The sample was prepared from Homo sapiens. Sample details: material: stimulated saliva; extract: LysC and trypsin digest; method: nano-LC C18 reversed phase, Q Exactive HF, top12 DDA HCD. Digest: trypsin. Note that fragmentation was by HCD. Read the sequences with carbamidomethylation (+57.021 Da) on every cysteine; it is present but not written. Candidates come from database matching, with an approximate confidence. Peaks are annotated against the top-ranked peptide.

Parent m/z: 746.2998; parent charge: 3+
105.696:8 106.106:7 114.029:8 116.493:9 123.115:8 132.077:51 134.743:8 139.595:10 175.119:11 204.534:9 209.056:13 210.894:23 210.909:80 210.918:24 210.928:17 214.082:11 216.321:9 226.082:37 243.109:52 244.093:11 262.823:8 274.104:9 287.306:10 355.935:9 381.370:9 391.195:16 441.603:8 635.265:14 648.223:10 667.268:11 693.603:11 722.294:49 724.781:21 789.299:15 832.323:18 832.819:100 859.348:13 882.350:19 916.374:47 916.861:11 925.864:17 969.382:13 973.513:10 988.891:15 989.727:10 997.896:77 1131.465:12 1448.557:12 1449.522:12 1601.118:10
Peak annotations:
175.119: y1 +R
391.195: y3 +SE
635.265: y5 +ED
722.294: y6 +S
859.348: y7 +H
916.374: y8 +G
1131.465: y10 +SQ
667.268: y12²⁺ +SD
1448.557: y13 +D
724.781: y13²⁺
789.299: y14²⁺ +Q(deam)
832.819: y15²⁺ +S
882.350: y16²⁺ +V
925.864: y17²⁺ +S
969.382: y18²⁺ +S
997.896: y19²⁺ +G
243.109: b2 +NQ
916.861: y17-H2O²⁺
988.891: y19-H2O²⁺
226.082: b2-NH3
Top hit: NQGSSVSQ(deam)DSDSQGHSEDSER - 99%
Modified residues: deamidation on Q8
Chemical formula: C83H129N29O44
Intensity explained: 56%
From protein: Filaggrin (FLG, P20930)
Order not fixed by the main ion series: N1-Q2, S10-D11, S12-Q13, E17-D18, S19-E20